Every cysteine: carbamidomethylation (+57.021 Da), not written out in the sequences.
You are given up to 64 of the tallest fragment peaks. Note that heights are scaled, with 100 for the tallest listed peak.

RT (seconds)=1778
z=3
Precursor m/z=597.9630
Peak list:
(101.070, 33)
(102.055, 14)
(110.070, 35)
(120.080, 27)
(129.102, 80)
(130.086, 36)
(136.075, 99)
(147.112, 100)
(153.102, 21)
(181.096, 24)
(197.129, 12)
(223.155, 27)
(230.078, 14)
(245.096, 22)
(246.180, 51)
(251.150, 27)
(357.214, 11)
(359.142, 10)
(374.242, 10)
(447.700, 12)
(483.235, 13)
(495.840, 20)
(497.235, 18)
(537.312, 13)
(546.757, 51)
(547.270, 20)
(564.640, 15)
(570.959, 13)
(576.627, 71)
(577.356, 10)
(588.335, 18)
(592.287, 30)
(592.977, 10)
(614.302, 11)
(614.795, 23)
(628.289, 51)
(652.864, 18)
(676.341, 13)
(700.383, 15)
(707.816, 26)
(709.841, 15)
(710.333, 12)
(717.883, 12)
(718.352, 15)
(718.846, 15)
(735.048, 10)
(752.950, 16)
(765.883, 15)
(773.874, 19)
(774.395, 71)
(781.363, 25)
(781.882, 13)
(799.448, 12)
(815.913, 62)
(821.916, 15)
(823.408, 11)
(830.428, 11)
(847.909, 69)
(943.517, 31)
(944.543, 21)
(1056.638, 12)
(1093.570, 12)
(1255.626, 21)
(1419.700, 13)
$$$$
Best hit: PM[+15.9949]NEYRSVVYYQVK, 0.99
PTMs: oxidation on M2; Formula: C81H122N20O24S; Theoretical neutral mass: 1790.8662 Da; Precursor error: +0.6 ppm; Protein's organism: Homo sapiens; Observed mass: 1790.867 Da; Order not shown by the fragments: Y5-S7
Peak annotations:
147.112 → y1
246.180 → y2
374.242 → y3
537.312 → y4
799.448 → y6
652.864 → y10^2+
774.395 → y12^2+
847.909 → y13^2+
245.096 → b2
359.142 → b3
447.700 → b7^2+
497.235 → b8^2+
546.757 → b9^2+
628.289 → b10^2+
129.102 → y1-H2O
130.086 → y1-NH3
357.214 → y3-NH3
765.883 → y12-NH3^2+
815.913 → y13-CH4SO^2+
181.096 → b2-CH4SO
592.287 → prec-NH3^3+
101.070 → imm(Q)
102.055 → imm(E)
136.075 → imm(Y)

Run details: Sampled organism(s): Homo sapiens. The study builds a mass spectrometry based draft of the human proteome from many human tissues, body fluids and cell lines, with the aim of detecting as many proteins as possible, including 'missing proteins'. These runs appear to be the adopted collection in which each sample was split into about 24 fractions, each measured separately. The protein sample was treated with trypsin for digestion. Fragmentation technique: HCD.